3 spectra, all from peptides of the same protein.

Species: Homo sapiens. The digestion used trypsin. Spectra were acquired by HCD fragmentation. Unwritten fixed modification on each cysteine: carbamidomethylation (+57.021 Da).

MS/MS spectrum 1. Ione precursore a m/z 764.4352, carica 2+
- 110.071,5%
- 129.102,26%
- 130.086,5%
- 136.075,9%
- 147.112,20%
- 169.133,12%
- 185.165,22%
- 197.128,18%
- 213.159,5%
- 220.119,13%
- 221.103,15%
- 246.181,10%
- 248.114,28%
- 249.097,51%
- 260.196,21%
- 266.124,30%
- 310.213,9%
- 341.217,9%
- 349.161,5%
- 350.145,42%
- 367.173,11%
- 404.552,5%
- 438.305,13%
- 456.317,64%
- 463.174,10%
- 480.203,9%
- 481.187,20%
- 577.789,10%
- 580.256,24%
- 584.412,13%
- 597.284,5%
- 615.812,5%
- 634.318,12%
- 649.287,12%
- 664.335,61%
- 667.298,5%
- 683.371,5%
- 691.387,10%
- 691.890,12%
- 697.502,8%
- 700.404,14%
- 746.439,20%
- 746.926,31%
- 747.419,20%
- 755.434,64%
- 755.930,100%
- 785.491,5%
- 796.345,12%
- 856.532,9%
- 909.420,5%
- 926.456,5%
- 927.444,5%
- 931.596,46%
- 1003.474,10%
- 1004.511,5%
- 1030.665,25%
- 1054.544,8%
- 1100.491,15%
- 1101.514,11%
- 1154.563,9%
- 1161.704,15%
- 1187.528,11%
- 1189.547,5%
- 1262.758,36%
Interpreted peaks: 147.112 = y1 | 260.196 = y2 | 456.317 = y4 | 584.412 = y5 | 697.502 = y6 | 931.596 = y8 | 1030.665 = y9 | 1161.704 = y10 | 1262.758 = y11 | 700.404 = y12 2+ | 266.124 = b2 | 367.173 = b3 | 597.284 = b5 | 691.387 = b12 2+ | 129.102 = y1-H2O | 130.086 = y1-NH3 | 438.305 = y4-H2O | 691.890 = y12-NH3 2+ | 248.114 = b2-H2O | 249.097 = b2-NH3 | 349.161 = b3-H2O | 350.145 = b3-NH3 | 480.203 = b4-H2O | 481.187 = b4-NH3 | 580.256 = b5-NH3 | 926.456 = b8-H2O | 927.444 = b8-NH3 | 1054.544 = b9-H2O | 755.434 = parent-H2O 2+ | 755.930 = parent-NH3 2+ | 169.133 = int(PV-CO) | 185.165 = int(VL-CO) | 197.128 = int(PV) | 213.159 = int(VL) | 310.213 = int(PVL) | 110.071 = imm. H
Top candidate: QHTMVSFLKPVLK
Conf.: firm
Other possibilities: n/a

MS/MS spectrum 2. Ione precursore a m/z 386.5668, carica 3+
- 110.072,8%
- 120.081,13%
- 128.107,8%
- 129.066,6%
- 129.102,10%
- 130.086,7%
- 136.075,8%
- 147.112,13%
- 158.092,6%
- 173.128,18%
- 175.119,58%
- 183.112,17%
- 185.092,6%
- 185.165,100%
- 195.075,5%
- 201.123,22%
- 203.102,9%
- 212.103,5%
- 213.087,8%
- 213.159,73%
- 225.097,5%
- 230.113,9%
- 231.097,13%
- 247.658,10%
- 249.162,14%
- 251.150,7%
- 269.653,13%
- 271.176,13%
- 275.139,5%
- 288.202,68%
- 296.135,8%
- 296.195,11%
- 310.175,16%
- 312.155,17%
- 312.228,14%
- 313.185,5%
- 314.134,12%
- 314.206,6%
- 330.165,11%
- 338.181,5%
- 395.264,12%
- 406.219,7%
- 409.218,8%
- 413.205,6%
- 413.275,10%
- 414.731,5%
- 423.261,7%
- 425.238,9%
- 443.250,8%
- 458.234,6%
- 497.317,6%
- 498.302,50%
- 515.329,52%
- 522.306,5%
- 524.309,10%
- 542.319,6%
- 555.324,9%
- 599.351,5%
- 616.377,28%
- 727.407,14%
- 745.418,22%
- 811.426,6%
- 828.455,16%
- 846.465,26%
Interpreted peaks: 175.119 = y1 | 288.202 = y2 | 515.329 = y4 | 616.377 = y5 | 745.418 = y6 | 846.465 = y7 | 213.159 = b2 | 312.228 = b3 | 413.275 = b4 | 542.319 = b5 | 158.092 = y1-NH3 | 271.176 = y2-NH3 | 497.317 = y4-H2O | 498.302 = y4-NH3 | 599.351 = y5-NH3 | 727.407 = y6-H2O | 828.455 = y7-H2O | 414.731 = y7-H2O 2+ | 395.264 = b4-H2O | 524.309 = b5-H2O | 185.165 = a2 | 173.128 = int(VT-CO) | 183.112 = int(VT-H2O) | 201.123 = int(VT) | 203.102 = int(TE-CO) | 212.103 = int(TQ-H2O) | 213.087 = int(TE-H2O) | 230.113 = int(TQ) | 231.097 = int(TE) | 296.195 = int(LVT-H2O) | 312.155 = int(VTE-H2O) | 314.206 = int(LVT) | 330.165 = int(VTE) | 443.250 = int(LVTE)
Top candidate: VLVTETQVIR
Conf.: firm
Other possibilities: n/a
Further peaks fit a co-eluting peptide: ASHLLNTLYK (3+, m/z 387.22): 147.112 = y1 | 296.135 = b3 | 310.175 = y2 | 409.218 = b4 | 423.261 = y3 | 522.306 = b5

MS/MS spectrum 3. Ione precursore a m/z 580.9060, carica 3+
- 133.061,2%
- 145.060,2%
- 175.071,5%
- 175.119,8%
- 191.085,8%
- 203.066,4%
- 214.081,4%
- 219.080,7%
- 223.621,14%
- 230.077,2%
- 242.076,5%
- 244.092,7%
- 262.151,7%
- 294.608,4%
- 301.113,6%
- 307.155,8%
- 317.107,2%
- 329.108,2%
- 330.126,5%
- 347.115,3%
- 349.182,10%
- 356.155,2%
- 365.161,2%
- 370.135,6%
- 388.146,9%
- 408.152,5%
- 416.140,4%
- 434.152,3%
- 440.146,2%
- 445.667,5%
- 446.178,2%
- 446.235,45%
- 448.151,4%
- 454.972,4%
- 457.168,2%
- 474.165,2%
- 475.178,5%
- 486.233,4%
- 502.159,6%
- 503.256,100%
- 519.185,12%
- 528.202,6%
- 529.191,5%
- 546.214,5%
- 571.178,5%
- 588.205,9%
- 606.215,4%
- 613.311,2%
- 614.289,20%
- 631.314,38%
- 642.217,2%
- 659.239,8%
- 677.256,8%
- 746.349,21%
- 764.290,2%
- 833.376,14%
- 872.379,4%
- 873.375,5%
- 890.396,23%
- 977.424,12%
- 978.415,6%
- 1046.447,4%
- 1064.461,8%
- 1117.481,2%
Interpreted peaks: 175.119 = y1 | 262.151 = y2 | 349.182 = y3 | 446.235 = y4 | 223.621 = y4 2+ | 503.256 = y5 | 631.314 = y6 | 746.349 = y7 | 833.376 = y8 | 890.396 = y9 | 977.424 = y10 | 1064.461 = y11 | 219.080 = b2 | 448.151 = b4 | 519.185 = b5 | 606.215 = b6 | 677.256 = b7 | 764.290 = b8 | 486.233 = y5-NH3 | 613.311 = y6-H2O | 614.289 = y6-NH3 | 307.155 = y6-H2O 2+ | 365.161 = y7-NH3 2+ | 872.379 = y9-H2O | 873.375 = y9-NH3 | 1046.447 = y11-H2O | 1117.481 = y12-H2O | 502.159 = b5-NH3 | 588.205 = b6-H2O | 659.239 = b7-H2O | 191.085 = a2 | 145.060 = int(SG) | 175.071 = int(SS) | 203.066 = int(SD) | 230.077 = int(DN) | 244.092 = int(DQ) | 301.113 = int(DNA) | 317.107 = int(SDN) | 388.146 = int(SDNA)
Top candidate: MSDNASASSGSDQGPSSR
Conf.: firm
Other possibilities: n/a

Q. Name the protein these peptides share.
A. Gamma-tubulin complex component 5 (TUBGCP5, Q96RT8).

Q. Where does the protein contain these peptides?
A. VLVTETQVIR (263-272), MSDNASASSGSDQGPSSR (527-544), QHTMVSFLKPVLK (545-557).

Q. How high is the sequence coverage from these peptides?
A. Sequence coverage is 4% (41 of 1024 residues).